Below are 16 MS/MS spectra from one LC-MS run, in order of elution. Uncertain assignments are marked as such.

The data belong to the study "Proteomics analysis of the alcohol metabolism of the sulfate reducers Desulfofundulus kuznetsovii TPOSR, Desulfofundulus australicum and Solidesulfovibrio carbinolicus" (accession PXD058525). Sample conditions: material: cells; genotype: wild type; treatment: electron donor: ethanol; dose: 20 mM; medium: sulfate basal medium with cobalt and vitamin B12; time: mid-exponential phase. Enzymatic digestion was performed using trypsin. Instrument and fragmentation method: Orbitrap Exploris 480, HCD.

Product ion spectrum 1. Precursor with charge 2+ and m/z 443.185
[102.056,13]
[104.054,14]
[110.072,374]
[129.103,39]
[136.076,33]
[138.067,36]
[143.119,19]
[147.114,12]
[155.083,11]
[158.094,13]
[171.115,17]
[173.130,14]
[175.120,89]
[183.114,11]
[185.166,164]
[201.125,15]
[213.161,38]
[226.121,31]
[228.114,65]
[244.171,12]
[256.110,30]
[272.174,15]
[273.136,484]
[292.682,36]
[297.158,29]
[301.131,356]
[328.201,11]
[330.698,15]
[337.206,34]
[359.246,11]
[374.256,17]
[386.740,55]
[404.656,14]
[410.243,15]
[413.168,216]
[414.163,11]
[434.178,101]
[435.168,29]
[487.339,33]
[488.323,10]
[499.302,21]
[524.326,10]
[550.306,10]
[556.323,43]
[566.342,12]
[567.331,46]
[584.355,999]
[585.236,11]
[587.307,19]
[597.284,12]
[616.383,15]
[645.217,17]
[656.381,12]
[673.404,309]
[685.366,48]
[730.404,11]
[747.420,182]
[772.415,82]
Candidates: not identified

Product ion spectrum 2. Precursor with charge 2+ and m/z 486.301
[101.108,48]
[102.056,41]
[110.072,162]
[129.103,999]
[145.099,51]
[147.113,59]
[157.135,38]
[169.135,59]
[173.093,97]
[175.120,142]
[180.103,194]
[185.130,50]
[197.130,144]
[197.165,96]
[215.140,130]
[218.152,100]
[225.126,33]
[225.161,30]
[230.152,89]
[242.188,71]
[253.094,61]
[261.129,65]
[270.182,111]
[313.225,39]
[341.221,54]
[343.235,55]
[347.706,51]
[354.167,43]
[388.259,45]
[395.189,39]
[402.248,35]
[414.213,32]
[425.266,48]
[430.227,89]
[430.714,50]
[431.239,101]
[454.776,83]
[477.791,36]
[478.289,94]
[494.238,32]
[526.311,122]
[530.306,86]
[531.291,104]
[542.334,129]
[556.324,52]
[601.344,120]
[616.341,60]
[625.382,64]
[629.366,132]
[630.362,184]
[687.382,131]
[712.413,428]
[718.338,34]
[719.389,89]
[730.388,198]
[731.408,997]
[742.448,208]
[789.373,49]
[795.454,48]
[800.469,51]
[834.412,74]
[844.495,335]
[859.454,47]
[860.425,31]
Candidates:
1) TKLSPANIK - 0.65
Fragment ions: y_1 = 147.113, y_5 = 542.334, y_6 = 629.366, y_7 = 742.448, b_2 = 230.152, b_3 = 343.235, y_1-H2O = 129.103, y_2-H2O = 242.188, p-NH3^2 = 477.791, immonium K = 101.108
Probably mixed in: LM[Oxidation]SVTHIR, 2+, precursor 486.77. Ions: y_1 = 175.120, b_2 = 261.129, y_3 = 425.266, y_4 = 526.311, y_5 = 625.382, y_6 = 712.413, y_7 = 859.454

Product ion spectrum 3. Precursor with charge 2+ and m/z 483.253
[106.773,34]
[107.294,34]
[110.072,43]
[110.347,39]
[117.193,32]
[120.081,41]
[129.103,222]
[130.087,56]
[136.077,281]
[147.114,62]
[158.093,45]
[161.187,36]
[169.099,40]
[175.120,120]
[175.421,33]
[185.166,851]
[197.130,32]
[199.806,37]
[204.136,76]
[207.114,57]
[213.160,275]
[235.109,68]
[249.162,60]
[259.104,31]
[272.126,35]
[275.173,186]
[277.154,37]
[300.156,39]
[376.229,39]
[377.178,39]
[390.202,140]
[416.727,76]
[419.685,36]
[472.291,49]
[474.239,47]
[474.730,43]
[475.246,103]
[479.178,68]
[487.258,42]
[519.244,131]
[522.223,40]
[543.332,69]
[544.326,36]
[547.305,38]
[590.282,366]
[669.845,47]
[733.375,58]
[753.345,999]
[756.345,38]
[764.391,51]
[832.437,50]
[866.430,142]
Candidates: no reliable match

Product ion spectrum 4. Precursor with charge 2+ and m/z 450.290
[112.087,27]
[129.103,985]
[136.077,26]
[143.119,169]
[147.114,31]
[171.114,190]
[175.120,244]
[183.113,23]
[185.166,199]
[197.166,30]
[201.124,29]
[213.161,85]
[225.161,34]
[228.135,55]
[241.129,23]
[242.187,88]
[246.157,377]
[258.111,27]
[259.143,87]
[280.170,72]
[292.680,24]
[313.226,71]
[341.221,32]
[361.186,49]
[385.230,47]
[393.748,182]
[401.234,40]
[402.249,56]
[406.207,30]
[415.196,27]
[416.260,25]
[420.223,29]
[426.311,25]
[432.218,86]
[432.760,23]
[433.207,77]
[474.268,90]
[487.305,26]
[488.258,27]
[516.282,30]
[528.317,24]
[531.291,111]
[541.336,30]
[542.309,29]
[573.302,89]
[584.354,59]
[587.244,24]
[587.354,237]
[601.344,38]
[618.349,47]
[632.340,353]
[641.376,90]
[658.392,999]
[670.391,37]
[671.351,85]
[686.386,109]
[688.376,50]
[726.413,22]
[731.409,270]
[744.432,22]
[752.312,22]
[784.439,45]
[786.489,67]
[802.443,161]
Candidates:
1) LKALIDAR - 0.98
Modified residues: none
Monoisotopic mass: 898.5600 Da
Backbone bonds with an ion: 7 of 7
Fragment ions: y_1 = 175.120, y_2 = 246.157, y_3 = 361.186, y_4 = 474.268, y_5 = 587.354, y_6 = 658.392, y_7 = 786.489, y_7^2 = 393.748, b_2 = 242.187, b_3 = 313.226, b_4 = 426.311, y_7-NH3^2 = 385.230, b_2-NH3 = 225.161, immonium R-NH3 = 112.087
Probably mixed in: VAVTELNR, 2+, precursor 451.26. Ions: b_2 = 171.114, y_3 = 402.249, y_4 = 531.291, y_5 = 632.340, y_6 = 731.409, y_7 = 802.443

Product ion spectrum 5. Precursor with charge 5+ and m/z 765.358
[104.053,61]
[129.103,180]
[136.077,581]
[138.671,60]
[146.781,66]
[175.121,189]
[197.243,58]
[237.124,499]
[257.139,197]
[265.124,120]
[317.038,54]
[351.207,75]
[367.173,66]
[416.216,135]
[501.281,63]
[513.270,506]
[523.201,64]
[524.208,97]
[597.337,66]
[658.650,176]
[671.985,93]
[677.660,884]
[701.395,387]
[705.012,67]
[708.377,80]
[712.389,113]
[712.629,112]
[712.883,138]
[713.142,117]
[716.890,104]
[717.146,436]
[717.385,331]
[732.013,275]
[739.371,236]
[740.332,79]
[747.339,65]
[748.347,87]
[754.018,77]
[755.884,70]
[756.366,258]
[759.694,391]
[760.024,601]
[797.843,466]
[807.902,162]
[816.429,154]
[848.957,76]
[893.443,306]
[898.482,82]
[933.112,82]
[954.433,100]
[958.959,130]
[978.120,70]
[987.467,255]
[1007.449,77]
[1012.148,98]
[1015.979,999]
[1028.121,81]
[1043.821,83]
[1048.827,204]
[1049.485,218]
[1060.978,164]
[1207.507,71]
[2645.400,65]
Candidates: unknown

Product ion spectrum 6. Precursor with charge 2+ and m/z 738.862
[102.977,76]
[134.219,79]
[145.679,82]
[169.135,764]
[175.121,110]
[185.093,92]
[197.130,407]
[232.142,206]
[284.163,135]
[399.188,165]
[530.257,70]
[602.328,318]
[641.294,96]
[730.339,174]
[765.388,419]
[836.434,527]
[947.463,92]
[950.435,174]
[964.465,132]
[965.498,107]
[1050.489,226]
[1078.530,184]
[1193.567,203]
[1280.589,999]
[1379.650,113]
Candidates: none found

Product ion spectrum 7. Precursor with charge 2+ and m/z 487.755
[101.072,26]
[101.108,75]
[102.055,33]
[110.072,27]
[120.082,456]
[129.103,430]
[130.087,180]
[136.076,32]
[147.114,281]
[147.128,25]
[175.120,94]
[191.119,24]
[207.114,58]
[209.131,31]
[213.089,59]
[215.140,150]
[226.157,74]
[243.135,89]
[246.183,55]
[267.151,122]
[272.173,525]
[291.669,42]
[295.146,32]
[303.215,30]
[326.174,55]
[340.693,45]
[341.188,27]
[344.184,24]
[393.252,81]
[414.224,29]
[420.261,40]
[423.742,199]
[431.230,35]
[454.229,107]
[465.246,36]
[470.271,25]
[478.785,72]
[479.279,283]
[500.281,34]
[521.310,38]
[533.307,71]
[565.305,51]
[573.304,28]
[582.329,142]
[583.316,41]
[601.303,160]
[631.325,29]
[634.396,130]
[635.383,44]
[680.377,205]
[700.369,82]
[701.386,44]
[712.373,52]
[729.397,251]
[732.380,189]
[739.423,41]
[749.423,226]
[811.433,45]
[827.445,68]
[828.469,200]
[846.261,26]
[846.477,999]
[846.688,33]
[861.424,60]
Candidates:
1) LETMLDPR - 0.90
Modified residues: none
Monoisotopic mass: 973.4903 Da
Backbone bonds with an ion: 6 of 7
Fragment ions: y_1 = 175.120, y_2 = 272.173, y_4 = 500.281, y_5 = 631.325, y_6 = 732.380, y_7 = 861.424, b_2 = 243.135, b_3 = 344.184, b_3-H2O = 326.174, a_2 = 215.140, immonium E = 102.055

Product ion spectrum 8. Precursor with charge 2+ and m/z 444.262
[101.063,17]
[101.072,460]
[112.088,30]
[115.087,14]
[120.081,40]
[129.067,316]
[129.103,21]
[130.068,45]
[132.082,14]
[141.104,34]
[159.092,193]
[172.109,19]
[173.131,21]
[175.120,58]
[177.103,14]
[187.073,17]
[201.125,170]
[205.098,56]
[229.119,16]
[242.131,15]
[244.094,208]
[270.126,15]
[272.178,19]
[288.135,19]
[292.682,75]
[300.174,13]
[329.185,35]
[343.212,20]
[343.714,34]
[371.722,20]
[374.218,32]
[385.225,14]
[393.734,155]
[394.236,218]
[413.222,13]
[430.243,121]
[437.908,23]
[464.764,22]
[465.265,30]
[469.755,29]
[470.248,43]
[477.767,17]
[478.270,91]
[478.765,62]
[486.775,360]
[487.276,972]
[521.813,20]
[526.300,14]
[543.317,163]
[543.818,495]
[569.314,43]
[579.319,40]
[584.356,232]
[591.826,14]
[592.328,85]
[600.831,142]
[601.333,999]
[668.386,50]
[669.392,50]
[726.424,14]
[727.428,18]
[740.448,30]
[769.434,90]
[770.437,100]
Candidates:
1) FGVPLAQR - 0.40
Fragment ions: y_1 = 175.120, y_3 = 374.218, y_5 = 584.356, y_5^2 = 292.682, y_7 = 740.448, b_2 = 205.098, a_2 = 177.103, immonium Q = 101.072, immonium R-NH3 = 112.088, immonium F = 120.081

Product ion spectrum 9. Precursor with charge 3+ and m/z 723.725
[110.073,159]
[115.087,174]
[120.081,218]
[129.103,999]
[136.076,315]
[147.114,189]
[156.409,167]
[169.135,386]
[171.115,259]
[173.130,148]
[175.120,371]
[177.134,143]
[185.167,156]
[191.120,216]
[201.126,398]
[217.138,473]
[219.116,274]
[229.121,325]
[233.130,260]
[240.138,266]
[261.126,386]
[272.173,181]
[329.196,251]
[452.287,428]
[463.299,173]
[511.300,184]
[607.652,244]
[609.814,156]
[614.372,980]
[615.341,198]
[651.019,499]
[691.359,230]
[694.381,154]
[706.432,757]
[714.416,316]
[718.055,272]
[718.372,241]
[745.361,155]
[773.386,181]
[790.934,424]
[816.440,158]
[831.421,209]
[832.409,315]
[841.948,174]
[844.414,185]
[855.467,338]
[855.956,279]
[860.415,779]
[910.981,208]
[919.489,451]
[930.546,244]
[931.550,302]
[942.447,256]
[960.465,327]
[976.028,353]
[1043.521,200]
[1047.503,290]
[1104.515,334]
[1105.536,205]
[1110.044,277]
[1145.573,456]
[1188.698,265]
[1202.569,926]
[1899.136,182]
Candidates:
1) AFLQEHTDIRDQIEGKLR - 0.90
Modified residues: none
Monoisotopic mass: 2168.1338 Da
Backbone bonds with an ion: 6 of 17
Fragment ions: y_1 = 175.120, y_10^2 = 614.372, y_13^2 = 790.934, y_14^2 = 855.467, y_15^2 = 919.489, y_16^2 = 976.028, b_2 = 219.116, b_8 = 942.447, y_15-NH3^2 = 910.981, a_2 = 191.120, p-NH3^3 = 718.055, immonium H = 110.073, immonium F = 120.081

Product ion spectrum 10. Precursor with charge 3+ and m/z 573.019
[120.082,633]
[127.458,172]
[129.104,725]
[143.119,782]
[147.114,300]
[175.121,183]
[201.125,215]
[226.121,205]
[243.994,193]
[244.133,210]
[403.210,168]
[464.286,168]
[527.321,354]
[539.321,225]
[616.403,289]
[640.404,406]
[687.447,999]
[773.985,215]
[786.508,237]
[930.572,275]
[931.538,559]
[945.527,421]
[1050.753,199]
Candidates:
1) GIDKILFGSVAEKVIK - 0.90
Modified residues: none
Monoisotopic mass: 1716.0186 Da
Backbone bonds with an ion: 7 of 15
Fragment ions: y_1 = 147.114, y_5 = 616.403, y_6 = 687.447, y_7 = 786.508, y_9 = 930.572, y_10^2 = 539.321, b_5 = 527.321, b_6 = 640.404, b_9 = 931.538, y_1-H2O = 129.104, a_2 = 143.119, immonium F = 120.082

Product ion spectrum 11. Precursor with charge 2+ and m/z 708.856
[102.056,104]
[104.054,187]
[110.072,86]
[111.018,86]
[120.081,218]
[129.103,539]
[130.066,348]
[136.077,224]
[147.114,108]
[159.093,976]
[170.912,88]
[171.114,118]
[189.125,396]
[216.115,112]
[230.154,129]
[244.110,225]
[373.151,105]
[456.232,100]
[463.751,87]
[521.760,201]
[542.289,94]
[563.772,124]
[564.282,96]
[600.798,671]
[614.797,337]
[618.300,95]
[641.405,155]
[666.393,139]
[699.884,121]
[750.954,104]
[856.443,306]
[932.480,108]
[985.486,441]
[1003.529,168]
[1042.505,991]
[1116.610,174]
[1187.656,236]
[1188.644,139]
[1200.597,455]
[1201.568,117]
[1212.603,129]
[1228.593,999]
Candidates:
1) MPTRQEIEGWIG - 0.80
Fragment ions: y_2 = 189.125, b_7 = 856.443, b_8 = 985.486, b_9 = 1042.505, b_9^2 = 521.760, b_10 = 1228.593, b_10^2 = 614.797, y_2-H2O = 171.114, a_10 = 1200.597, GW-CO internal = 216.115, GW internal = 244.110, EGW internal = 373.151, immonium E = 102.056, immonium M = 104.054, immonium W = 159.093

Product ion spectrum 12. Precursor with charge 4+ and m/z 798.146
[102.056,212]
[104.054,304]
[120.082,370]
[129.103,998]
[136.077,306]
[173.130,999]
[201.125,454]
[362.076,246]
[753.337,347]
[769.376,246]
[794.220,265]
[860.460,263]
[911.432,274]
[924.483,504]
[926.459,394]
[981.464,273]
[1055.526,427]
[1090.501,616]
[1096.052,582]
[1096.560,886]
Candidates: not identified

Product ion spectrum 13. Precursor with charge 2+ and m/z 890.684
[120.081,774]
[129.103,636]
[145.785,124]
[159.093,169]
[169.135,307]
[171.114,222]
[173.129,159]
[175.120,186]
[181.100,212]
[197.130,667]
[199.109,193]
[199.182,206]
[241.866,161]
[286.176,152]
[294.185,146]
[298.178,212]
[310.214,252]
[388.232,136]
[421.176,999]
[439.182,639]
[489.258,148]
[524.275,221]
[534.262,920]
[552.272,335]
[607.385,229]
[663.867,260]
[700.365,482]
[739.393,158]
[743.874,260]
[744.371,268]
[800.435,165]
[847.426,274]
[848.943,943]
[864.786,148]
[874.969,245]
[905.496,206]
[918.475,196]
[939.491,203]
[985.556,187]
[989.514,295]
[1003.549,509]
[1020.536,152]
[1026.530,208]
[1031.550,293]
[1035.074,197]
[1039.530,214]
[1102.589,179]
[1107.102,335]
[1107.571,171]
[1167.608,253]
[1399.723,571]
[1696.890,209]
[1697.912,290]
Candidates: no confident match

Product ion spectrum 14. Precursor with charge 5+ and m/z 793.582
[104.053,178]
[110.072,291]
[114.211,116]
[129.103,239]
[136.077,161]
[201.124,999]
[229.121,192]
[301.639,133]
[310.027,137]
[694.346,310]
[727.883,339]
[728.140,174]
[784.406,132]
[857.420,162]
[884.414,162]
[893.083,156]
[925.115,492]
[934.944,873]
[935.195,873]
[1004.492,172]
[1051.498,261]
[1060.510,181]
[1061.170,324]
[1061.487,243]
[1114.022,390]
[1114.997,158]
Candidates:
1) DLGFTHIEFMPLAEHPLDESWGYQVGHYFSPTSR - 0.60
Fragment ions: y_6 = 694.346, y_7 = 857.420, y_9 = 1051.498, y_24^3 = 925.115, b_2 = 229.121, b_7 = 784.406, b_9 = 1060.510, a_2 = 201.124, immonium M = 104.053, immonium H = 110.072, immonium Y = 136.077

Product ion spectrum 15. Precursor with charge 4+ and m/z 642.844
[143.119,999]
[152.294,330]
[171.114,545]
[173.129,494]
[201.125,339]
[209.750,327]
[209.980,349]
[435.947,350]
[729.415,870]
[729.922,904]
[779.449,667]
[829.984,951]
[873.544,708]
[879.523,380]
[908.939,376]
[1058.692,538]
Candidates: not identified

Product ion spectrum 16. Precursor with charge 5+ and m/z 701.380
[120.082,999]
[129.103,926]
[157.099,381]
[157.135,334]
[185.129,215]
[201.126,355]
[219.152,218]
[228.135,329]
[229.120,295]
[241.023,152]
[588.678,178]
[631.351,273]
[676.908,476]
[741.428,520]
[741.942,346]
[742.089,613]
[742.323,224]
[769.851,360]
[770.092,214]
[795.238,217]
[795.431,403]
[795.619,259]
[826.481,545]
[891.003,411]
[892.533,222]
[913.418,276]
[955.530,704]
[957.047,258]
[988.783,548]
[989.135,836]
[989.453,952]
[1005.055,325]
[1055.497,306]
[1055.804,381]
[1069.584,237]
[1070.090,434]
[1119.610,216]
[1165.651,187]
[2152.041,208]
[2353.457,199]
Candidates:
1) GTVTNITDFGLFVEVEEGIEGLVHVSEISRKK - 0.90
Modified residues: none
Monoisotopic mass: 3501.8355 Da
Backbone bonds with an ion: 8 of 31
Fragment ions: y_12^2 = 676.908, y_13^2 = 741.428, y_15^2 = 826.481, y_16^2 = 891.003, y_17^2 = 955.530, y_18^2 = 1005.055, y_19^2 = 1069.584, y_21^3 = 795.431, y_1-H2O = 129.103, b_10-NH3 = 989.453, immonium F = 120.082, y_19^2 M+1 = 1070.090